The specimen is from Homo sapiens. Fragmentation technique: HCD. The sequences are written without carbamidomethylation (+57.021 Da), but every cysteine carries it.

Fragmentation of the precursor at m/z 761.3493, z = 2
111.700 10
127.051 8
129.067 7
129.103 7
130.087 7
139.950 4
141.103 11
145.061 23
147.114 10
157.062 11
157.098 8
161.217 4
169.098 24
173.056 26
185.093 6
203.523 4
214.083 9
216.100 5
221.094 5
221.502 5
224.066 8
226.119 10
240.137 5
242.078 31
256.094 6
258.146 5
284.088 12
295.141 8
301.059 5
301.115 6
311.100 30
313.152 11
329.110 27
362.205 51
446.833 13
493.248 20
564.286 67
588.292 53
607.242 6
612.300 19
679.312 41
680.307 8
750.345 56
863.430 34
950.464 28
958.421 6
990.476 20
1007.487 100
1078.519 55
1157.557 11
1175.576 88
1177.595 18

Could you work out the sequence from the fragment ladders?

The precursor appears at m/z 761.3493 with charge 2+; its neutral mass is 1520.684 Da.

y ladder as read from the C-terminus, with water plus a proton (19.018) as the base:
y1 147.114: +128.096 = K
y3 362.205: +215.091 = perhaps N + T, or Q + S (order unknown)
y4 493.248: +131.043 = M
y5 564.286: +71.038 = A
y6 679.312: +115.026 = D
y7 750.345: +71.033 = A
y8 863.430: +113.085 = L/I
y9 950.464: +87.034 = S
y10 1007.487: +57.023 = G
y11 1078.519: +71.032 = A
y12 1175.576: +97.057 = P
What is left from the last y ion to MH+: 346.12 = perhaps C(+57.02) + W (order unknown)

From the N-terminus, the b series, with one proton (1.007) as its origin:
b2 173.056: +172.049 = perhaps D + G (order unknown)
b ion 958.421: +785.365 = a stretch of undetermined residues

Joining the ladders at b 173.056 and y 1175.576: 174.07 = tentatively S + S

Combined: [172.049][174.07]PAGSLADAM[215.091]K. These steps give only the mass of each gap. I and L are not distinguished.

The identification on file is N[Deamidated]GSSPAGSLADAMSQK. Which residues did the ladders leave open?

N[Deamidated]G accounts for the 172.049 gap (calc. 172.048).
SS accounts for the 174.07 gap (calc. 174.064).
SQ accounts for the 215.091 gap (calc. 215.091).
The whole peptide comes to 1520.678 Da, against 1520.684 measured.

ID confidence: almost certain, 99%
Peaks accounted for:
ion	m/z
int. AG	129.067
y1-18	129.103
y1-17	130.087
int. PA-28	141.103
a2	145.061
y1	147.114
int. SP-28	157.098
int. PA	169.098
b2	173.056
int. SP	185.093
int. SQ	216.100
int. PAG	226.119
b3-18	242.078
y2-17	258.146
int. SPAG	313.152
b4-18	329.110
y3	362.205
y4	493.248
y5	564.286
y12(2+)	588.292
y6	679.312
y7	750.345
y8	863.430
y9	950.464
b11	958.421
y10	1007.487
y11	1078.519
y12-18	1157.557
y12	1175.576